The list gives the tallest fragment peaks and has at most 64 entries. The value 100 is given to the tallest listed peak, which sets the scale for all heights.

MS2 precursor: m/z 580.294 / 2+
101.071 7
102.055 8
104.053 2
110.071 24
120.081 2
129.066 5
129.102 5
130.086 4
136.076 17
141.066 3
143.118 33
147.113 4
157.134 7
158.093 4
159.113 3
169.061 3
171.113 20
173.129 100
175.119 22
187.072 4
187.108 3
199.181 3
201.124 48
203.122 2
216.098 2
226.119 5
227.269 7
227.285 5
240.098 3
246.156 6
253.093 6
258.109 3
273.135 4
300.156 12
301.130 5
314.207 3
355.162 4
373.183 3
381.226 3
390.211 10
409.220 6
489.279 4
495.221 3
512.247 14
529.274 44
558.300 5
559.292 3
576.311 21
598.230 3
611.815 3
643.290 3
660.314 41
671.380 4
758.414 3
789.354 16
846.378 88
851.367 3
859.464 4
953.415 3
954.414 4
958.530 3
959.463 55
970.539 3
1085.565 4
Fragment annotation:
- immonium Q, 101.071
- immonium E, 102.055
- immonium M, 104.053
- int. LG-CO, 143.118
- y1-NH3, 158.093
- int. GE-H2O, 169.061
- int. LG, 171.113
- a2, 173.129
- y1, 175.119
- int. GE, 187.072
- b2, 201.124
- int. PQ, 226.119
- int. QE-H2O, 240.098
- int. QE, 258.109
- int. LGE, 300.156
- b3, 314.207
- int. PQE, 355.162
- y4-NH3, 512.247
- y4, 529.274
- y5-NH3, 643.290
- y5, 660.314
- y6, 789.354
- y7, 846.378
- y8, 959.463
Ranking:
1) SLLGEMPQER (confident)
Modifications: none | Molecular formula: C48H82N14O17S | Calculated monoisotopic mass: 1158.5703 Da | Termini: one end was not made by the enzyme

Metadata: The enzyme used for digestion was trypsin. The peptide ions were fragmented by HCD.